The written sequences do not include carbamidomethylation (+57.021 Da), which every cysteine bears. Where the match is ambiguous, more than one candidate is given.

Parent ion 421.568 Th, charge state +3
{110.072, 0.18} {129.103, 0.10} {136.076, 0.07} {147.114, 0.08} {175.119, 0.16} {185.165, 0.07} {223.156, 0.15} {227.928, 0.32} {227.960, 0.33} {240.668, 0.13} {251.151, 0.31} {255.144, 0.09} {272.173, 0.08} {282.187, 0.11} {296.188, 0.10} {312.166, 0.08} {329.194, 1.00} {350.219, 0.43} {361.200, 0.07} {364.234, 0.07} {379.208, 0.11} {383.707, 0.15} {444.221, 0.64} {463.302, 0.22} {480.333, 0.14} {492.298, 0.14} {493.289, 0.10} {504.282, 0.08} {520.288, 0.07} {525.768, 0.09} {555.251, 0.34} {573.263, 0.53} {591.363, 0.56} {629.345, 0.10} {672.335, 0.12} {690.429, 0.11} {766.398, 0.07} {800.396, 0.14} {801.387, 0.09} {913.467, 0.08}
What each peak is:
- y1 +R, 175.119
- y2 +P, 272.173
- y3 +G, 329.194
- y4 +N[+0.9840], 444.221
- y5 +E, 573.263
- y6 +V, 672.335
- y7 +Q, 800.396
- y8 +I, 913.467
- y9^2 +H, 525.768
- b3 +VIH, 350.219
- b4 +I, 463.302
- b5 +Q, 591.363
- b5^2, 296.188
- b6 +V, 690.429
- y2-NH3, 255.144
- y3-NH3, 312.166
- y5-H2O, 555.251
- a2, 185.165
- int(IH-CO), 223.156
- int(IH), 251.151
- int(IHI), 364.234
- int(HIQ), 379.208
- imm H, 110.072
Peptide matches:
- VIHIQVEN[+0.9840]GPR (prob. 99%)
Modifications: deamidation on N8
Chemical formula: C55H91N17O17
Matched intensity: 73%
Backbone bonds with an ion: 9 of 10
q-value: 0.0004
Species: Heterocephalus glaber
Measured neutral mass: 1261.682 Da

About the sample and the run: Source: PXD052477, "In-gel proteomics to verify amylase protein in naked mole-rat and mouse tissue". Organisms in this study: Mus musculus and Heterocephalus glaber. The sample: extract: in-gel tryptic digest. Proteins were subjected to digestion with trypsin. For these measurements the instrument was Orbitrap Exploris 480 and fragmentation was done by HCD.